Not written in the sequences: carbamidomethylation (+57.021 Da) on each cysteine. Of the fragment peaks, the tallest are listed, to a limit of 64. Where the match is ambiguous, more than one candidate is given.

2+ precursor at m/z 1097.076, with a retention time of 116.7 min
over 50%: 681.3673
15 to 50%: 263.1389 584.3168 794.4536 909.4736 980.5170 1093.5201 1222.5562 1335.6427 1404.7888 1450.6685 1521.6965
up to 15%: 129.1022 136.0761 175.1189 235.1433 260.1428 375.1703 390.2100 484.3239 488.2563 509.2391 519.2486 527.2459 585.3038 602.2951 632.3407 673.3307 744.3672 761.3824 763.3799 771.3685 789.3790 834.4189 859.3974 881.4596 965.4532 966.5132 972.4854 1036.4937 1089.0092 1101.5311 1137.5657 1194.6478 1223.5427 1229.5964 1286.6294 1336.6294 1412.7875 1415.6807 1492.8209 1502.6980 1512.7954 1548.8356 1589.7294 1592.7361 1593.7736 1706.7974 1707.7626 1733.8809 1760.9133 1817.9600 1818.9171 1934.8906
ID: YVIGPDGSPLTIADLPPPNTR (99%)
Modified residues: none
Chemical formula: C99H157N25O31
Share of listed intensity explained: 41%
Precursor neutral mass: 2192.137 Da
Peak annotations:
immonium Y: 136.0761
y1: 175.1189
a2: 235.1433
b2: 263.1389
y3: 390.2100
y5: 584.3168
y6: 681.3673
a8: 761.3824
b8-H2O: 771.3685
b8: 789.3790
y7: 794.4536
y8: 909.4736
y9: 980.5170
y11: 1194.6478
y13: 1404.7888
b15: 1512.7954
y15: 1548.8356
y17: 1760.9133
Likely also present: MKDLNAADIEGAMAMIEGSAR/2 at m/z 1097.51, with b2 260.1428, b3 375.1703, b4 488.2563, y5 519.2486, b5 602.2951, y6 632.3407, b6 673.3307, b7 744.3672, y7 763.3799, y8 834.4189, b8 859.3974, y9 965.4532, b9 972.4854, y10 1036.4937, y11 1093.5201, b10 1101.5311, y12 1222.5562, y13 1335.6427, y14 1450.6685, y15 1521.6965, y16 1592.7361, y19 1934.8906

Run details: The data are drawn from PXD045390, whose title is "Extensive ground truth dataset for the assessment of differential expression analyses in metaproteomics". The proteins had been digested by trypsin. MS2 spectra: HCD, acquired on Orbitrap Exploris 480.